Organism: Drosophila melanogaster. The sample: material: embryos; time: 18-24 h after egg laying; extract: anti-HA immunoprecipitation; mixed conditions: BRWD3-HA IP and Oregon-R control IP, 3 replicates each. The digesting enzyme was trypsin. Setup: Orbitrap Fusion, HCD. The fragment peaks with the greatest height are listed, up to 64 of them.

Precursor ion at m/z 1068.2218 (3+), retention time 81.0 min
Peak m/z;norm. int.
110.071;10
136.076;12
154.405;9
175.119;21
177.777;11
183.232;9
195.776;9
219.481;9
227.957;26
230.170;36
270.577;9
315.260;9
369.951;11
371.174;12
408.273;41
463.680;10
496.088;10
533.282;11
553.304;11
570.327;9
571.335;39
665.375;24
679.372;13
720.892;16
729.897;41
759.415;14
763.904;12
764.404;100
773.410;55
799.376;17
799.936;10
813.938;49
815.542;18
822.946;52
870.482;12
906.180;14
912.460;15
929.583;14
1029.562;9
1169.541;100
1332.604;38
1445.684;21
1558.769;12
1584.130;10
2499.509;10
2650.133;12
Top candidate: (tmt)-LK(tmt)DNPDSETSVLLYPC(cam)LYSTIC(cam)R
Confidence in the match: 99%
Mods: a TMT 6/10/11-plex tag on the N-terminus, a TMT 6/10/11-plex tag on K2, carbamidomethylation on C16 and carbamidomethylation on C22
Molecular formula: C135[13C]8H230N32[15N]2O44S2
Calculated mass: 3201.6456 Da
Precursor mass error: -0.6 ppm
Matched intensity: 73%
Order not fixed by the main ion series: L1-D3, P5-D6, S7-E8, P15-C16, Y18-C22
Peaks accounted for: immonium Y = 136.076, y_1+ = 175.119, tag ion = 230.170, a_1+ = 315.260, int PC(cam)L = 371.174, b_3++ = 408.273, b_6++ = 571.335, b_8++ = 679.372, b_9-H2O++ = 720.892, b_9++ = 729.897, b_10-H2O++ = 764.404, b_10++ = 773.410, y_6+ = 799.376, b_11-H2O++ = 813.938, b_3+ = 815.542, b_11++ = 822.946, b_12-H2O++ = 870.482, y_7+ = 912.460, b_4+ = 929.583, y_9+ = 1169.541, y_10+ = 1332.604, y_11+ = 1445.684, y_12+ = 1558.769